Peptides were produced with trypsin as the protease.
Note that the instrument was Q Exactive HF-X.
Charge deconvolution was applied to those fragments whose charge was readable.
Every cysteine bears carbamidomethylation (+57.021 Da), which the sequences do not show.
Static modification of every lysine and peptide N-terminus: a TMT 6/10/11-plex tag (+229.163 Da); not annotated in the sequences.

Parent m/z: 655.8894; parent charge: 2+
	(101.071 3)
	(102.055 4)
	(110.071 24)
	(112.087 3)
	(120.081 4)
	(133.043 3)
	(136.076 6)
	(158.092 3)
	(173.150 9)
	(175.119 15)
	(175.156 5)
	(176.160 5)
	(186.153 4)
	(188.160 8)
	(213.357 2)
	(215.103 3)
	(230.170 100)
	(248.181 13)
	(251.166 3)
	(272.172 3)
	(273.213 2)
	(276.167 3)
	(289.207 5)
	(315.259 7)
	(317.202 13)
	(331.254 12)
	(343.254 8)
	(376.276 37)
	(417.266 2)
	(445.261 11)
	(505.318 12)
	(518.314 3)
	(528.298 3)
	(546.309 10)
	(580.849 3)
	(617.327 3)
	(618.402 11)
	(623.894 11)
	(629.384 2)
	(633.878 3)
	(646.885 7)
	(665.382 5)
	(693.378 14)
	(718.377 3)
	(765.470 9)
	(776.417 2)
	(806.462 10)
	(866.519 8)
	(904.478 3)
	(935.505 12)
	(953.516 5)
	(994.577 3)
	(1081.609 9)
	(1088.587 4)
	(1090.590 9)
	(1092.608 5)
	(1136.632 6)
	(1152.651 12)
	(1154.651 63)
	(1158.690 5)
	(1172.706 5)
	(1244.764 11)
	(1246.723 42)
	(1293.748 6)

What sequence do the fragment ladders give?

From precursor m/z 655.8894 and charge 2+, the neutral mass comes to 1309.764 Da.

From the C-terminus, the y series, with water plus one proton (19.018) as its origin:
y1 376.276: +357.258 = K(+229.16)
y2 505.318: +129.042 = E
y3 618.402: +113.084 = L/I
y4 765.470: +147.068 = F
y5 866.519: +101.049 = T
y6 994.577: +128.058 = Q
From the last y ion to the intact peptide (MH+): 316.19 = S with the terminal +229.16

Reading the b ions from the N-terminus, with a proton (1.007) as the start:
b1 317.202: +316.195 = S with the terminal +229.16
b2 445.261: +128.059 = Q
b3 546.309: +101.048 = T
b4 693.378: +147.069 = F
b5 806.462: +113.084 = L/I
b6 935.505: +129.043 = E
Between the last b ion and the whole peptide (MH+ - H2O): 357.26 = K(+229.16)

Peptide match SQTFLEK; calc. mass 1309.765 Da. The mass differences alone cannot distinguish L from I.

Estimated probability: 0.99
Peaks accounted for: 101.071 -> immonium Q, 102.055 -> immonium E, 120.081 -> immonium F, 230.170 -> intact tag, 289.207 -> a1, 317.202 -> b1, 376.276 -> y1, 417.266 -> a2, 445.261 -> b2, 505.318 -> y2, 518.314 -> a3, 528.298 -> b3-H2O, 546.309 -> b3, 618.402 -> y3, 646.885 -> parent-H2O 2+, 665.382 -> a4, 693.378 -> b4, 765.470 -> y4, 806.462 -> b5, 866.519 -> y5, 935.505 -> b6, 994.577 -> y6